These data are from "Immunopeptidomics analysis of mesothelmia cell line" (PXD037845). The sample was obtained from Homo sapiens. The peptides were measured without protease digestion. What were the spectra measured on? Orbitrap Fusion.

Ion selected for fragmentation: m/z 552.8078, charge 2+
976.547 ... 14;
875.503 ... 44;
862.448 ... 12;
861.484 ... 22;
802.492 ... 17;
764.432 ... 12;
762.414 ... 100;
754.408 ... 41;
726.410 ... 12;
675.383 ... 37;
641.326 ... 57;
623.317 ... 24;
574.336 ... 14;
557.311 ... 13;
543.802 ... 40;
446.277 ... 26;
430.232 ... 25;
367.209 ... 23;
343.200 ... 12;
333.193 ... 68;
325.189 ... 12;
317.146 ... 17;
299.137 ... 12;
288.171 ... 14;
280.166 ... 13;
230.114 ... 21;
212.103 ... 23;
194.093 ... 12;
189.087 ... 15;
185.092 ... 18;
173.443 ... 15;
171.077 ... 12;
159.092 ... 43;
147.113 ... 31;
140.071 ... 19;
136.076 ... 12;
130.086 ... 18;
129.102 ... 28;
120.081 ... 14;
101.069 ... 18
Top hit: QTLSTQLWK
Confidence: confident
PTMs: none
Molecular formula: C50H81N13O15
Intensity explained: 76%
Bond coverage: 8 of 8
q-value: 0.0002
Source protein: Stromal membrane-associated protein 1 (SMAP1, Q8IYB5)
Residues: 459-467
Neutral mass: 1103.601 Da
Stretches of unproven order: none
Fragment annotation: a1 at 101.069; y1-H2O at 129.102; y1-NH3 at 130.086; y1 at 147.113; Imm-W at 159.092; int(ST-H2O) at 171.077; int(ST) at 189.087; b2-H2O at 212.103; b2 at 230.114; int(STQ-H2O) at 299.137; int(STQ) at 317.146; b3-H2O at 325.189; y2 at 333.193; b3 at 343.200; b4 at 430.232; y3 at 446.277; precursor-H2O^2+ at 543.802; y4-NH3 at 557.311; y4 at 574.336; b6-H2O at 641.326; y5 at 675.383; b7-H2O at 754.408; y6 at 762.414; y7 at 875.503; y8 at 976.547